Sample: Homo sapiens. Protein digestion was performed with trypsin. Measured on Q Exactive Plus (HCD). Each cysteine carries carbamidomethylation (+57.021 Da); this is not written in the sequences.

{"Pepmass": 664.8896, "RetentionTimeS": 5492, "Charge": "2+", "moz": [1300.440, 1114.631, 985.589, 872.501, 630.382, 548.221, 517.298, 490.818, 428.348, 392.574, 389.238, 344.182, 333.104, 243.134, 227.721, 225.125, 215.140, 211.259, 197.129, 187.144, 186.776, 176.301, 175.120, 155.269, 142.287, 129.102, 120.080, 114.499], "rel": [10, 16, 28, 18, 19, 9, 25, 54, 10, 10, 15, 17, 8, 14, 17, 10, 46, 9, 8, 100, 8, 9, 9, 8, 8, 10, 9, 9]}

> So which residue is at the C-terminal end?
Lysine (K)

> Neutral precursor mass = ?
M = (m/z − 1.00728) × 2 = 1327.765 Da.

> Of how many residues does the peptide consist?
12 residues.

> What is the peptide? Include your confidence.
TLEIEILGALEK, 99%

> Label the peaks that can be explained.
{"y1-H2O": 129.102, "a2": 187.144, "b2-H2O": 197.129, "b2": 215.140, "LE-H2O internal": 225.125, "LE internal": 243.134, "b3": 344.182, "y3": 389.238, "y5": 517.298, "y6": 630.382, "y8": 872.501, "y9": 985.589, "y10": 1114.631}

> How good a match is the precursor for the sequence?
That is an error of +3.6 ppm, since the calculated m/z is 664.8872.

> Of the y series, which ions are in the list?
y3, y5, y6, y8, y9 and y10.

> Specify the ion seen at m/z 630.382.
For m/z 630.382, the assignment is y6: the last 6 residues (LGALEK), charge 1+.